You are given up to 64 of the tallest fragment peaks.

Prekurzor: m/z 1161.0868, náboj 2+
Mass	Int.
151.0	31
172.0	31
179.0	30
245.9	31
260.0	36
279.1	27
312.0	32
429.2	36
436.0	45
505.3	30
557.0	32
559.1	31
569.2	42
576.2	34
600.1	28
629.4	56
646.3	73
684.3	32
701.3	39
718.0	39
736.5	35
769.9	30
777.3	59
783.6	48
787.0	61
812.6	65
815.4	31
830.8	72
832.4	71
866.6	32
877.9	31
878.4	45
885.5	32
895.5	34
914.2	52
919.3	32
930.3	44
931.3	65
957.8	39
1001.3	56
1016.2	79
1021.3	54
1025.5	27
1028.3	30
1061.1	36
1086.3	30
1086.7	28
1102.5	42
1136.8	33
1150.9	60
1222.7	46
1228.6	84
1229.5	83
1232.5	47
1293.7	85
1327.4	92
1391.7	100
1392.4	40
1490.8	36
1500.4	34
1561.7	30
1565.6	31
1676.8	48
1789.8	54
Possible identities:
* GNITFANLVVATTQNNQVM(+15.99)NR, 0.90
Molecular formula: C97H161N31O33S
Calculated mass: 2320.1594 Da
Explained intensity: 13%
Bonds covered: 5 of 20
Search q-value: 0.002
From protein: NAD-reducing hydrogenase HoxS subunit beta (hoxH, P22320)
Location: 404-424
Order taken from the database: G1-N2, I3-L8, V10-N15, N16-V18, M19-R21
Assignments:
1391.7,y12
777.3,y6
436.0,y3
930.3,b9
701.3,b7-17
1490.8,y13
172.0,b2
505.3,a5

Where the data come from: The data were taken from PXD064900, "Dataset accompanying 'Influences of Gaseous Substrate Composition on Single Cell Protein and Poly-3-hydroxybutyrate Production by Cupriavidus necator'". Sample: Cupriavidus necator H16. Conditions of this sample: strain: H16 (ATCC 17699); material: cell pellet; medium: defined minimal medium DSM 55 modified. The sample was digested using trypsin. The spectra were recorded on Orbitrap Fusion Lumos. Fragment masses are of low resolution, good to about 0.5 m/z.